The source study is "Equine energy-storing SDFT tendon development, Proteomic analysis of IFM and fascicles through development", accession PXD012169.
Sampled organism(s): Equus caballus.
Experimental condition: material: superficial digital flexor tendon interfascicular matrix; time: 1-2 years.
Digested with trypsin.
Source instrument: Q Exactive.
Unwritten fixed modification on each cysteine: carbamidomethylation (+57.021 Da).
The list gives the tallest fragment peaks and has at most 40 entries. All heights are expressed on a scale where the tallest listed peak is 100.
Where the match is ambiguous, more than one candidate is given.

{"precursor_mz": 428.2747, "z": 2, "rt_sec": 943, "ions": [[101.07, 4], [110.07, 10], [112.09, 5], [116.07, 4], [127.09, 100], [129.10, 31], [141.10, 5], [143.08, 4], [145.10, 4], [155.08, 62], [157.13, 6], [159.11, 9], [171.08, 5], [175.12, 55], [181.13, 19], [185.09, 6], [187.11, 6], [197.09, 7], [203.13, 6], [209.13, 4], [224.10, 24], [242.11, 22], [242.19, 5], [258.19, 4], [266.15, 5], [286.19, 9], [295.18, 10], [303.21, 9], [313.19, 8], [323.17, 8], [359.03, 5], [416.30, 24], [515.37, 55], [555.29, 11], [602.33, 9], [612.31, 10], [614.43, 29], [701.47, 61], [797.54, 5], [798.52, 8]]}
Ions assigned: [(175.12, "y1"), (303.21, "y2"), (416.30, "y3"), (515.37, "y4"), (258.19, "y4^2+"), (614.43, "y5"), (701.47, "y6"), (798.52, "y7"), (155.08, "b2"), (242.11, "b3"), (286.19, "y2-17"), (224.10, "b3-18"), (323.17, "b4-18"), (127.09, "a2"), (159.11, "internal SV-28"), (185.09, "internal PS"), (187.11, "internal SV"), (242.19, "internal LK"), (112.09, "imm(R-17)")]
Candidate: GPSVVLKR (0.99)
Molecular formula: C38H70N12O10
Calculated mass: 854.5338 Da
Matched intensity: 75%
Bond coverage: 7 of 7
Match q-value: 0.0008
Organism: Equus caballus